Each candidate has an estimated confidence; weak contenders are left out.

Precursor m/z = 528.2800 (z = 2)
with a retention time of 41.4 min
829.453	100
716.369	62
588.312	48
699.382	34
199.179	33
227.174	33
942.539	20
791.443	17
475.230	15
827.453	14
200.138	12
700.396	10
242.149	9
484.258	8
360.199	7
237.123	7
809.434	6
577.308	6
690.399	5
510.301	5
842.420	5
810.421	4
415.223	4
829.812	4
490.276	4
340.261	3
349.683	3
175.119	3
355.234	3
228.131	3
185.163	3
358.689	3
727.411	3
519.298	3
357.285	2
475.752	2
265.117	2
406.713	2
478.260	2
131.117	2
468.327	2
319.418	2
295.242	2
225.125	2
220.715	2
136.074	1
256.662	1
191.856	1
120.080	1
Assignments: 175.119 (y1 +R) | 490.276 (y4 +PAF) | 577.308 (y5 +S) | 690.399 (y6 +L) | 791.443 (y7 +T) | 265.117 (b2 +TY) | 716.369 (b7-H2O) | 237.123 (a2) | 120.080 (imm(F)) | 136.074 (imm(Y))
Suggested sequence: TYTLSPAFR 99%
PTMs: none
Chemical formula: C49H74N12O14
Monoisotopic mass: 1054.5447 Da
Mass error: +0.7 ppm
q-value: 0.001
Order taken from the database: T1-Y2, P6-F8

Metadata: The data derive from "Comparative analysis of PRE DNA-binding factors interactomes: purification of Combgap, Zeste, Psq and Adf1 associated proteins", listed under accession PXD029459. Biological source: Drosophila melanogaster. Conditions of this sample: strain: S2 cells; material: nuclear extract; extract: immunoprecipitation eluate. Cleavage enzyme: trypsin. The mass spectrometer was Orbitrap Fusion Lumos.